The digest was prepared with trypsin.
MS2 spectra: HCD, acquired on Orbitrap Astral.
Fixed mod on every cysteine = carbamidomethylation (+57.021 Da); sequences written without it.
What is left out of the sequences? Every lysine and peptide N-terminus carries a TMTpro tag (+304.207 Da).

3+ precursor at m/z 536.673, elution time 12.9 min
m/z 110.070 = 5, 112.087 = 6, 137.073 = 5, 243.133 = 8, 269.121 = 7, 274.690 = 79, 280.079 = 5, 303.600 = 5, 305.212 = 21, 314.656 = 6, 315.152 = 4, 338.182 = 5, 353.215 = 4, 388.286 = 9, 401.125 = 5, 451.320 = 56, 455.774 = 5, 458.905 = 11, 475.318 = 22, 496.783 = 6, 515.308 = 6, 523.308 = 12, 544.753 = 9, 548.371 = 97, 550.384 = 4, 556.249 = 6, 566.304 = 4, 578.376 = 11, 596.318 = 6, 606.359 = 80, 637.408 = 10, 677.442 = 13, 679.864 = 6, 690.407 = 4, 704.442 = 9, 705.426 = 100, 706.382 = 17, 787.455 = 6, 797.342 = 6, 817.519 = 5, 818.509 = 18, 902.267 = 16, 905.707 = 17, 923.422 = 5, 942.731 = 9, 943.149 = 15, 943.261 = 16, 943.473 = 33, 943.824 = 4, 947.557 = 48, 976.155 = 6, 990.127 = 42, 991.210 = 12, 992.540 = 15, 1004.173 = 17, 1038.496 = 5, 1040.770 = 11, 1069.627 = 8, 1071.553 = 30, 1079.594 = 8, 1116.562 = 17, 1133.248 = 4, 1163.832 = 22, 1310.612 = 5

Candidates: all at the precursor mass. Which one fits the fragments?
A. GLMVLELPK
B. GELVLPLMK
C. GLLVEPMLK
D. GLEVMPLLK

Answer: A
Matched b and y ions: 8 for A, 1 for B, 2 for C and 2 for D.

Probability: 99%
Assignments: 451.320: y1 +K | 548.371: y2 +P | 274.690: y2 2+ | 475.318: b2 +GL | 606.359: b3 +M | 705.426: b4 +V | 818.509: b5 +L | 947.557: b6 +E | 243.133: internal-LE | 305.212: tag ion